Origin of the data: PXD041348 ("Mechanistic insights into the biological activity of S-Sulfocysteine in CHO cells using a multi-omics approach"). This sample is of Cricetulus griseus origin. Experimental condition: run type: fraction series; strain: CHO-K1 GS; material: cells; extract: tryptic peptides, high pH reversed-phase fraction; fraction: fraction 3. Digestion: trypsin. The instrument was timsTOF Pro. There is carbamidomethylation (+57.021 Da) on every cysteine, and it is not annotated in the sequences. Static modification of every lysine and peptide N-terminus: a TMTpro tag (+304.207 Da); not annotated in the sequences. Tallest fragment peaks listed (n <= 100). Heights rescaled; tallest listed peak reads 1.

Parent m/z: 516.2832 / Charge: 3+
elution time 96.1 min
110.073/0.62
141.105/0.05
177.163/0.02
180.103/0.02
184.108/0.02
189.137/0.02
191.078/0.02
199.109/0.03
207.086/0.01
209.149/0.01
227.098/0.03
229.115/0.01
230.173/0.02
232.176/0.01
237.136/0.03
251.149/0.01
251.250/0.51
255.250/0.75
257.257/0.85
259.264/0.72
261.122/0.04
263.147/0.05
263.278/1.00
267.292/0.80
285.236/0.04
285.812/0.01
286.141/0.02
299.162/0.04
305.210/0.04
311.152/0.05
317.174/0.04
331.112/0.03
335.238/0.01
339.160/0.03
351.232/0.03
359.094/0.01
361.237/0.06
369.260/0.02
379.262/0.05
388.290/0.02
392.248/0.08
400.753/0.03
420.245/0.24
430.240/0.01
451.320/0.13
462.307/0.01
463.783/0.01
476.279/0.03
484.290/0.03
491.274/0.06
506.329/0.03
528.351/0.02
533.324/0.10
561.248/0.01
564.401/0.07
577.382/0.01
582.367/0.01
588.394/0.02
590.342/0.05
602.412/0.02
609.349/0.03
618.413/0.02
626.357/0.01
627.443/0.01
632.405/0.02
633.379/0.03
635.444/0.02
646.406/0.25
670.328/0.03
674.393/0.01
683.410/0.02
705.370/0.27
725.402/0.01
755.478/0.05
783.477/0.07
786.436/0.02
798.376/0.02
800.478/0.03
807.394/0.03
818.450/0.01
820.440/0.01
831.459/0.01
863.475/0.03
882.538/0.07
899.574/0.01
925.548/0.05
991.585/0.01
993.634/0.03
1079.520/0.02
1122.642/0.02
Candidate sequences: {"DAVDLM(ox)MK": "75%", "DAVDLMM(ox)K": "10%"}
Measured neutral mass: 1545.828 Da
Ion assignments, assuming the first:
- 305.210: whole tag
- 392.248: a1
- 420.245: b1
- 451.320: y1
- 491.274: b2
- 582.367: y2
- 590.342: b3
- 705.370: b4
- 818.450: b5